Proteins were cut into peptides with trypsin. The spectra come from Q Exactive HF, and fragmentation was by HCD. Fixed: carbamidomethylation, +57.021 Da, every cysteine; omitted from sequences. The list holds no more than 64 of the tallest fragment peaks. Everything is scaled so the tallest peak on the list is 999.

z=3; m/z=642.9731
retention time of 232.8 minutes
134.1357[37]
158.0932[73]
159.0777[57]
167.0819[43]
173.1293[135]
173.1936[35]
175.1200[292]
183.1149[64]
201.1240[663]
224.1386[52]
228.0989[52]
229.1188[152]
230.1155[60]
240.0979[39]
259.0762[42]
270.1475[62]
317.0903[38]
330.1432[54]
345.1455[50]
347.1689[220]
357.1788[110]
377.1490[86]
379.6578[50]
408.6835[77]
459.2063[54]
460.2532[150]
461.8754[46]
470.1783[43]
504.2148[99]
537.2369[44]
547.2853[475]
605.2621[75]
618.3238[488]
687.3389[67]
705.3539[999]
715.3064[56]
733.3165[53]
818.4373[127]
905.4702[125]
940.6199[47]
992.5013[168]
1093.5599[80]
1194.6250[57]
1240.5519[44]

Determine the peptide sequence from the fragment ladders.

At charge 3+, a precursor m/z of 642.9731 gives a neutral mass of 1925.897 Da.

y series (read from the C-terminus; start 19.018, water plus a proton):
y1 175.1200: +156.1022 = R
y3 347.1689: +172.0489 = possibly D + G (order not shown)
y4 460.2532: +113.0843 = L/I
y5 547.2853: +87.0321 = S
y6 618.3238: +71.0385 = A
y7 705.3539: +87.0301 = S
y8 818.4373: +113.0834 = L/I
y9 905.4702: +87.0329 = S
y10 992.5013: +87.0311 = S
y11 1093.5599: +101.0586 = T
Delta (MH+ - last y): 833.34 = unidentified residues

b ions read from the N-terminal end; the starting point is a proton (1.007):
b2 229.1188: +228.1115 = possibly D + L/I, or E + V, or M + P (order not shown)
b3 357.1788: +128.0600 = Q
b4 504.2148: +147.0360 = M(+15.99)
b5 605.2621: +101.0473 = T
b6 733.3165: +128.0544 = Q

Joining the ladders at b 733.3165 and y 1093.5599: 101.04 = T

The steps fix {228.1115}QM[Oxidation]TQTTSSLSASL{172.0489}R, where a mass stands for residues that they leave open. Mass does not tell L from I, so L stands for either.

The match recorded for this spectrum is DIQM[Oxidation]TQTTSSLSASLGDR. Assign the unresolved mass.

DI accounts for the 228.1115 gap (calc. 228.111).
GD accounts for the 172.0489 gap (calc. 172.048).
Calculated mass 1925.900 Da; observed 1925.897 Da.

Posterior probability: 99%
Explained peaks:
158.0932 → y1-NH3
159.0777 → int. SA
175.1200 → y1
201.1240 → a2
229.1188 → b2
230.1155 → int. TQ
330.1432 → y3-NH3
347.1689 → y3
357.1788 → b3
377.1490 → int. QM[Oxidation]T
460.2532 → y4
504.2148 → b4
547.2853 → y5
605.2621 → b5
618.3238 → y6
687.3389 → y7-H2O
705.3539 → y7
715.3064 → b6-H2O
733.3165 → b6
818.4373 → y8
905.4702 → y9
992.5013 → y10
1093.5599 → y11